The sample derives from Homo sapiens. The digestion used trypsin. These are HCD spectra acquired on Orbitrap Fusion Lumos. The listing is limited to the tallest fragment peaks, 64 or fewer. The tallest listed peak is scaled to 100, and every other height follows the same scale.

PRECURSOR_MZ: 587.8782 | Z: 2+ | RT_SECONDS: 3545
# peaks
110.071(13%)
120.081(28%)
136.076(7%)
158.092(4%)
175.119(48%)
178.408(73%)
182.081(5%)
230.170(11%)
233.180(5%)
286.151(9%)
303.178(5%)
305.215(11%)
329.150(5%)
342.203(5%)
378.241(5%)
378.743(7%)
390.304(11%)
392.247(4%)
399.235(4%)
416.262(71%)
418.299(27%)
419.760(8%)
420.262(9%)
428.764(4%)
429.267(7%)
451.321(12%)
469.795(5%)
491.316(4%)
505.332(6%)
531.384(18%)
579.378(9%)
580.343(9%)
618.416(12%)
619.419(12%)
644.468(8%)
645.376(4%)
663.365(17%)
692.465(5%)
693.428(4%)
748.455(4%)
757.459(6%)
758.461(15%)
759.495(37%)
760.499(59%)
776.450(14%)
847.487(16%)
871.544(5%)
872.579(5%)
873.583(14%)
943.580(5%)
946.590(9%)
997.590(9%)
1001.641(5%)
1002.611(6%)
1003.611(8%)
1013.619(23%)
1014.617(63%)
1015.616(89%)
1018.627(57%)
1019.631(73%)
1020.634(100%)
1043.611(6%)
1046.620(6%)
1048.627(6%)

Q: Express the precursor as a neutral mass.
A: 1173.742 Da, which is the difference m/z − 1.00728 multiplied by 2.

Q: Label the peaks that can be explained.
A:
m/z 175.119: y1 +R
m/z 303.178: y2 +Q
m/z 416.262: y3 +L
m/z 757.459: y6 +LLD
m/z 418.299: b1 +[TMTpro]-I
m/z 531.384: b2 +L
m/z 644.468: b3 +L
m/z 759.495: b4 +D
m/z 872.579: b5 +L
m/z 158.092: y1-17
m/z 286.151: y2-17
m/z 399.235: y3-17
m/z 390.304: a1
m/z 342.203: int(LLD)
m/z 305.215: intact tag

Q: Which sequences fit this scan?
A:
  [TMTpro]-ILLDLQR - 98%

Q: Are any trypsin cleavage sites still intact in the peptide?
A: The peptide contains none.

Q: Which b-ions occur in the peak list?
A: b1, b2, b3, b4 and b5.

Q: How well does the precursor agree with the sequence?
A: m/z calculated: 587.8776. Resulting error: +1.1 ppm.